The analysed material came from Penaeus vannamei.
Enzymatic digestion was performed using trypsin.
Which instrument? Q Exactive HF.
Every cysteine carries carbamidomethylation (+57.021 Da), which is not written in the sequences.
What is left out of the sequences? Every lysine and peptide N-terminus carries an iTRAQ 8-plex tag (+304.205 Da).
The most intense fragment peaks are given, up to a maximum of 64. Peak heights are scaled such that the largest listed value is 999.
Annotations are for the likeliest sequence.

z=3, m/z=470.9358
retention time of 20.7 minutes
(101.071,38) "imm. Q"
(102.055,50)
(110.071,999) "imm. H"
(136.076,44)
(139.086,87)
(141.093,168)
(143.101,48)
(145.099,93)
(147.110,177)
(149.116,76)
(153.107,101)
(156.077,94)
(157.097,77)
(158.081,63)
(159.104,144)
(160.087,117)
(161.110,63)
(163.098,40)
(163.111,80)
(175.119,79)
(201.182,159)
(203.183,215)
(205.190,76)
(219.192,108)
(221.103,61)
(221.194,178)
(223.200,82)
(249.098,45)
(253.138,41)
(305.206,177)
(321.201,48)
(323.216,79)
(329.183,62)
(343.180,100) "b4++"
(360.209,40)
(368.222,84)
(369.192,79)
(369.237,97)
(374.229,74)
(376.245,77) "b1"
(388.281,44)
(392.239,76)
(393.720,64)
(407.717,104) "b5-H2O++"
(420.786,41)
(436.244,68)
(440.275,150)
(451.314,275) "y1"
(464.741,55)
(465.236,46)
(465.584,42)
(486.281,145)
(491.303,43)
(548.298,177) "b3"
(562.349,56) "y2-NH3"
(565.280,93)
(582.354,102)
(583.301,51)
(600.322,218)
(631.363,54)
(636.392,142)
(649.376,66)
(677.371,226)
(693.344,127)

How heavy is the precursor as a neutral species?
1409.786 Da, calculated as (m/z − 1.00728) × 3.

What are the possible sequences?
AGDHFQK - 90%

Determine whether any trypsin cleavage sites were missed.
None.

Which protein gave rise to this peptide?
Tetratricopeptide repeat protein 27 (C7M84_007954, A0A423TB20), residues 251 to 257.

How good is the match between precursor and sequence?
Against the calculated m/z of 470.9365, the error is -1.5 ppm.

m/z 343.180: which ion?
The ion b4++ gives the peak at m/z 343.180; it corresponds to the first 4 residues (AGDH), charge 2+.